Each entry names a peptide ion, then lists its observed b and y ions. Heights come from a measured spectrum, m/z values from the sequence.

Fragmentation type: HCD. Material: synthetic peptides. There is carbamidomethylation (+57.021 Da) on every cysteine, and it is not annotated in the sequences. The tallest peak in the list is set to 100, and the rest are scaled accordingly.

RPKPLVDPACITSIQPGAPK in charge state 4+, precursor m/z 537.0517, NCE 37
- 147.113   35 = y1
- 235.142   8 = y5^2+
- 244.166   61 = y2
- 254.161   15 = b2
- 315.203   7 = y3
- 372.224   13 = y4
- 403.748   24 = b7^2+
- 452.274   11 = b8^2+
- 469.277   100 = y5
- 487.793   45 = b9^2+
- 567.808   48 = b10^2+
- 597.336   12 = y6
- 624.350   17 = b11^2+
- 691.461   7 = b6
- 710.420   11 = y7
- 797.452   30 = y8
- 806.488   31 = b7
- 887.488   5 = b16^2+
- 898.499   16 = y9
- 974.578   14 = b9

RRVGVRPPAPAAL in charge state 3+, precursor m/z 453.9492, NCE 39
- 132.102   100 = y1
- 157.108   12 = b2^2+
- 203.139   33 = y2
- 362.738   8 = b6^2+
- 371.229   7 = y4
- 459.791   11 = b8^2+
- 495.309   52 = b9^2+
- 543.836   21 = b10^2+
- 579.354   55 = b11^2+
- 614.873   14 = b12^2+

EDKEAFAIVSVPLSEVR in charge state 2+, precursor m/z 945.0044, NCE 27
- 175.119   28 = y1
- 373.172   12 = b3
- 573.251   20 = b5
- 700.399   64 = y6
- 720.320   17 = b6
- 791.357   16 = b7
- 799.467   25 = y7
- 822.970   15 = y15^2+
- 886.499   76 = y8
- 904.441   46 = b8
- 985.568   100 = y9
- 1098.652   56 = y10
- 1169.689   60 = y11
- 1316.757   45 = y12
- 1387.794   42 = y13

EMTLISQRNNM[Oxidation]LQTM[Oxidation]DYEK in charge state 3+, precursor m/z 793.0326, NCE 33
- 147.113   58 = y1
- 261.090   46 = b2
- 276.155   36 = y2
- 362.138   35 = b3
- 439.219   78 = y3
- 475.222   10 = b4
- 554.246   28 = y4
- 787.851   8 = y12^2+
- 802.329   34 = y6
- 895.396   100 = y14^2+
- 912.426   31 = b15^2+
- 930.387   12 = y7
- 951.938   54 = y15^2+
- 1008.480   28 = y16^2+
- 1043.471   15 = y8

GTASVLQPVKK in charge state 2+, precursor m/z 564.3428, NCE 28
- 147.113   14 = y1
- 159.076   19 = b2
- 230.114   3 = b3
- 275.208   15 = y2
- 300.197   1 = y5^2+
- 317.146   14 = b4
- 356.739   2 = y6^2+
- 374.276   2 = y3
- 406.274   5 = y7^2+
- 416.214   9 = b5
- 449.790   27 = y8^2+
- 471.329   69 = y4
- 485.308   46 = y9^2+
- 529.298   5 = b6
- 535.832   8 = y10^2+
- 599.388   21 = y5
- 657.357   6 = b7
- 712.472   100 = y6
- 754.409   1 = b8
- 811.540   41 = y7
- 853.478   4 = b9
- 898.572   63 = y8
- 969.609   38 = y9
- 981.573   1 = b10

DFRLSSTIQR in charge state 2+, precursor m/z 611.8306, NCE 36
- 175.119   16 = y1
- 263.103   5 = b2
- 303.178   2 = y2
- 416.262   1 = y3
- 419.204   4 = b3
- 480.783   3 = y8^2+
- 517.309   2 = y4
- 554.317   100 = y9^2+
- 604.341   6 = y5
- 619.320   1 = b5
- 691.373   17 = y6
- 706.352   2 = b6
- 804.457   21 = y7
- 807.400   9 = b7
- 920.484   5 = b8
- 1048.542   4 = b9

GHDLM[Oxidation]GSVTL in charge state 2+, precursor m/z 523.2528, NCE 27
- 132.102   30 = y1
- 195.088   8 = b2
- 233.150   100 = y2
- 285.621   1 = b5^2+
- 310.115   6 = b3
- 314.131   1 = b6^2+
- 332.218   2 = y3
- 357.647   10 = b7^2+
- 407.182   3 = b8^2+
- 423.199   7 = b4
- 457.705   43 = b9^2+
- 570.234   13 = b5
- 623.307   1 = y6
- 627.255   9 = b6
- 714.288   28 = b7
- 813.356   55 = b8
- 851.418   2 = y8
- 914.404   18 = b9

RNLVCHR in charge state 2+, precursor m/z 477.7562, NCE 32
- 175.119   100 = y1
- 271.151   3 = b2
- 312.178   8 = y2
- 342.684   2 = y5^2+
- 384.235   3 = b3
- 390.700   9 = b6^2+
- 399.706   11 = y6^2+
- 472.209   10 = y3
- 483.304   13 = b4
- 571.277   12 = y4
- 643.334   27 = b5
- 684.361   22 = y5
- 780.393   59 = b6
- 798.404   46 = y6

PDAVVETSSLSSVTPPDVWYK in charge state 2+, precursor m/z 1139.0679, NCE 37
- 147.113   10 = y1
- 213.087   46 = b2
- 284.124   100 = b3
- 310.176   14 = y2
- 383.193   54 = b4
- 482.261   12 = b5
- 496.255   16 = y3
- 611.304   11 = b6
- 807.404   6 = y6
- 904.456   100 = y7
- 1005.504   12 = y8

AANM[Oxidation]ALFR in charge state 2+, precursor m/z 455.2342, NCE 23
- 143.081   23 = b2
- 175.119   11 = y1
- 257.124   10 = b3
- 322.187   24 = y2
- 327.176   4 = y5^2+
- 384.197   100 = y6^2+
- 404.160   12 = b4
- 419.716   29 = y7^2+
- 435.271   20 = y3
- 475.197   6 = b5
- 506.309   38 = y4
- 588.281   5 = b6
- 653.344   20 = y5
- 735.349   2 = b7
- 767.387   43 = y6
- 838.424   3 = y7